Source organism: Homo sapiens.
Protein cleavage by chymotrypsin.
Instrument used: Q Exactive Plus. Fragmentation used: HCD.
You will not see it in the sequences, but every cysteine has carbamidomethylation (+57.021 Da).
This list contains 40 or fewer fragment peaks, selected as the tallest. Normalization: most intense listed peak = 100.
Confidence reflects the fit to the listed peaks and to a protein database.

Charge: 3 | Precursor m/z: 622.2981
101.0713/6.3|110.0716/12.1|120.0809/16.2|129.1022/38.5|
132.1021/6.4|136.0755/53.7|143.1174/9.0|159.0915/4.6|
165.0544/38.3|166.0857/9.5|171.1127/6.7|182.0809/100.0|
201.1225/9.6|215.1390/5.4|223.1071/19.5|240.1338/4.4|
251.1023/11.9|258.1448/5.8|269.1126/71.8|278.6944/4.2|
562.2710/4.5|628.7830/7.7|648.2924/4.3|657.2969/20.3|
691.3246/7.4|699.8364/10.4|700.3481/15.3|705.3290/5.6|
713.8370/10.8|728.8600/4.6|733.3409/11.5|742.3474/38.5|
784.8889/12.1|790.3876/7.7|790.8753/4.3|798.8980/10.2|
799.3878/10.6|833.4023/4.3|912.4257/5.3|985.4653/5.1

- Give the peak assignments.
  [(101.0713, "imm(Q)"), (136.0755, "imm(Y)"), (143.1174, "GL-CO internal"), (159.0915, "imm(W)"), (171.1127, "GL internal"), (182.0809, "y1"), (201.1225, "LS internal"), (240.1338, "GLS-H2O internal"), (251.1023, "y2-H2O"), (258.1448, "GLS internal"), (269.1126, "y2"), (562.2710, "b9-H2O(2+)"), (628.7830, "b10(2+)"), (648.2924, "b11-H2O(2+)"), (657.2969, "b11(2+)"), (700.3481, "b5"), (705.3290, "b12-NH3(2+)"), (713.8370, "b12(2+)"), (733.3409, "b13-H2O(2+)"), (742.3474, "b13(2+)"), (790.3876, "b14-NH3(2+)"), (798.8980, "b14(2+)"), (833.4023, "b15-H2O(2+)"), (912.4257, "b7")]

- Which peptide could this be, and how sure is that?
  KNWRDPDQTDGLGLSY
Match confidence: 0.99

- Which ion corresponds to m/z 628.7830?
  Identity of m/z 628.7830: b10(2+) - the first 10 residues (KNWRDPDQTD), charge 2+.

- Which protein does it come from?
  Gelsolin (GSN, P06396), residues 394 to 409.

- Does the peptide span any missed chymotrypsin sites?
  3 in total, after W3, L12 and L14.